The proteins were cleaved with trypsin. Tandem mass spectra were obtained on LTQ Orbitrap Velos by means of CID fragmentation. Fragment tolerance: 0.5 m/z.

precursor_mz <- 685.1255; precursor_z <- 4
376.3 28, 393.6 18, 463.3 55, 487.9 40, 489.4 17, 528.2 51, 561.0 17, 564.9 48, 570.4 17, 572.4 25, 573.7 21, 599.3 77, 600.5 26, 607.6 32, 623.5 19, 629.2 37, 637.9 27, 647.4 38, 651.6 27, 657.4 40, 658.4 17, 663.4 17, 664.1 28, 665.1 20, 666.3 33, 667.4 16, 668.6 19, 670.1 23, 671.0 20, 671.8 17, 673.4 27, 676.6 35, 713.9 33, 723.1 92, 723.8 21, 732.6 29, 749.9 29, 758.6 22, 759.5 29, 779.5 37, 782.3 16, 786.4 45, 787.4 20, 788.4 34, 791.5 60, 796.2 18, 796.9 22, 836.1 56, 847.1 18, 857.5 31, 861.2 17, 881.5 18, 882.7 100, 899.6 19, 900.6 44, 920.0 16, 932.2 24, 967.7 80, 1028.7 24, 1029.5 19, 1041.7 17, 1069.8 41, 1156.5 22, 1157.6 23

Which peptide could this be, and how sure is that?
[+229.1629]-DAVSALLEQHGLQGDVAFGHSK[+229.1629] [confident]

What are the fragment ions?
376.3: y1
463.3: y2
487.9: y7²⁺
528.2: y13³⁺
637.9: y10²⁺
647.4: b10²⁺
651.6: y16³⁺
657.4: y4
658.4: y4 13C
673.4: b5
723.1: y12²⁺
732.6: b12²⁺
786.4: b6
787.4: b6 13C
788.4: b21³⁺
791.5: y13²⁺
881.5: b7-H2O
882.7: b15²⁺
899.6: b7
920.0: y15²⁺
932.2: b16²⁺
967.7: b17²⁺
1028.7: b8
1029.5: b8 13C
1069.8: b19²⁺
1156.5: b9